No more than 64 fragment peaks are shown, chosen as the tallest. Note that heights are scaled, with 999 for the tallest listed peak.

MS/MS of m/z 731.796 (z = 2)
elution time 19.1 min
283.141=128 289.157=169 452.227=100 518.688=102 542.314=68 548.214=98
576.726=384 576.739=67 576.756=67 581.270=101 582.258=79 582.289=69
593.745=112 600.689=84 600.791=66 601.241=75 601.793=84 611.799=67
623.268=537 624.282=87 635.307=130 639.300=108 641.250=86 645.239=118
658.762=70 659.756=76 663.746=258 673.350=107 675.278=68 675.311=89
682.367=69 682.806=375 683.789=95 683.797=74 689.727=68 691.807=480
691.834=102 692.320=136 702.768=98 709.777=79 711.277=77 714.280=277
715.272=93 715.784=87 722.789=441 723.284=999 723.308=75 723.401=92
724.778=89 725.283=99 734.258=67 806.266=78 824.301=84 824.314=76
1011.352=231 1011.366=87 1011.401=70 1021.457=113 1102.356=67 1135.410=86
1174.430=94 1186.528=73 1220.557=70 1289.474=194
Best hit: FYGRDY(ph)EYNR
Reliability: very high, 99%
Elemental formula: C63H84N17O22P
Calculated mass: 1461.5714 Da
Cleavages seen: 6 of 9
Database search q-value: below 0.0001
Observed mass: 1461.577 Da
Fragment matches:
  283.141 a2
  452.227 y3
  548.214 y7++
  576.726 y8++
  581.270 y4
  682.806 parent-H3PO4++
  722.789 parent-H2O++
  723.284 parent-NH3++
  824.301 y5
  1011.366 b7
  1135.410 y8-NH3
  1174.430 b8

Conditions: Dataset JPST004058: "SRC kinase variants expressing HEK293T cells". The analysed material came from Homo sapiens. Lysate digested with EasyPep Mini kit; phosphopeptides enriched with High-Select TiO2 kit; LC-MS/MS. Recorded for this sample: strain: HEK293T; material: cell lysate; extract: TiO2 phosphopeptide enrichment. Cleavage enzyme: trypsin.